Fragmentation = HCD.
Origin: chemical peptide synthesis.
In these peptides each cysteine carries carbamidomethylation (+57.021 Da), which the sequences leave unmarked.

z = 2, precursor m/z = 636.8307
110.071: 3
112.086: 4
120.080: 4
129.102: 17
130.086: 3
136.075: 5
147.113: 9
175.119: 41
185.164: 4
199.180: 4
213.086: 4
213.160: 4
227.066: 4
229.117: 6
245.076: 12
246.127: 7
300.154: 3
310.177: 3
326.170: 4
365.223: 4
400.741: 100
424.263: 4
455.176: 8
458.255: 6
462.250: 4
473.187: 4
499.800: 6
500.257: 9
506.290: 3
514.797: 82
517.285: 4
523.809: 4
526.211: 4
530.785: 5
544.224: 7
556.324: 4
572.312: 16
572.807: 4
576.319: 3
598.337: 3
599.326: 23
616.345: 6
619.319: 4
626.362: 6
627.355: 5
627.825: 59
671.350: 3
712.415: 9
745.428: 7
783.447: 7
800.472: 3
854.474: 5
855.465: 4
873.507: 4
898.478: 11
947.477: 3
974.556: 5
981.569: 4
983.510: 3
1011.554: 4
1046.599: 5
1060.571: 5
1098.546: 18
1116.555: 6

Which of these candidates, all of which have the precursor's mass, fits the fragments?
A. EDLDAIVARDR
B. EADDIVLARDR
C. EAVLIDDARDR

A, sequence EDLDAIVARDR. Ion matches (b and y): 14 for A, 7 for B and 6 for C.

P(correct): 99%
Explained peaks: y1 at 175.119; y4 at 517.285; y5 at 616.345; y6 2+ at 365.223; y7 at 800.472; y7 2+ at 400.741; y8 2+ at 458.255; y9 2+ at 514.797; y10 2+ at 572.312; b2 at 245.076; b4 at 473.187; b5 at 544.224; b9 at 983.510; b10 at 1098.546; y4-NH3 at 500.257; y5-H2O at 598.337; y5-NH3 at 599.326; y6-NH3 at 712.415; y7-NH3 at 783.447; y8-NH3 at 898.478; y9-NH3 at 1011.554; y9-NH3 2+ at 506.290; b2-H2O at 227.066; b4-H2O at 455.176; b5-H2O at 526.211; precursor-H2O 2+ at 627.825; int(IV-CO) at 185.164; int(IV) at 213.160; int(DL) at 229.117; int(LDA) at 300.154; R-NH3 immonium at 112.086